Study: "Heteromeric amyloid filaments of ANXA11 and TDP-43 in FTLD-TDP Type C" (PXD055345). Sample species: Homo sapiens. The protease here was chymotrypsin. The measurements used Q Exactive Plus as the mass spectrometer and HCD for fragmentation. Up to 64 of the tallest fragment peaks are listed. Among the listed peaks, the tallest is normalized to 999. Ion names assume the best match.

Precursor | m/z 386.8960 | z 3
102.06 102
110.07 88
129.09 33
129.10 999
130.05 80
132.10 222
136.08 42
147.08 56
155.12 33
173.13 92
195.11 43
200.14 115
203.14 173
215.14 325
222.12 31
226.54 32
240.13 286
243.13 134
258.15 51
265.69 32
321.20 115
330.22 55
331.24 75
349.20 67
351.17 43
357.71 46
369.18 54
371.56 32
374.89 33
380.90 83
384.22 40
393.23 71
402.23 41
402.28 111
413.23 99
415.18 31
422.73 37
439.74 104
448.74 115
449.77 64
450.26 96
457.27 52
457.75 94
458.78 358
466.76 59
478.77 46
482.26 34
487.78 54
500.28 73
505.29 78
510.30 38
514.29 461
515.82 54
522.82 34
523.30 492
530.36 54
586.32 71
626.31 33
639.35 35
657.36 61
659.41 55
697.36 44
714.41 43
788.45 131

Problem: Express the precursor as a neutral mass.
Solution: Evaluating 3 × (m/z − 1.00728) gives 1157.666 Da.

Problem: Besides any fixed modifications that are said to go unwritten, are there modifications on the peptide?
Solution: Nope.

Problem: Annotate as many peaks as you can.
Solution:
- y1, 132.10
- y2, 203.14
- y3, 331.24
- y4, 402.28
- y5, 530.36
- y5^2, 265.69
- y6, 659.41
- y7, 788.45
- y8^2, 458.78
- y9^2, 523.30
- y9^3, 349.20
- b2, 243.13
- b4, 500.28
- b8^2, 478.77
- b9^2, 514.29
- y6-H2O^2, 321.20
- y8-H2O^2, 449.77
- y8-NH3^2, 450.26
- b4-H2O, 482.26
- b9-H2O^2, 505.29
- a2, 215.14
- KA internal, 200.14
- EK-H2O internal, 240.13
- EK internal, 258.15
- imm(E), 102.06

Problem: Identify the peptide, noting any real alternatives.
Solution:
1. LEKEEKAKAL: near certain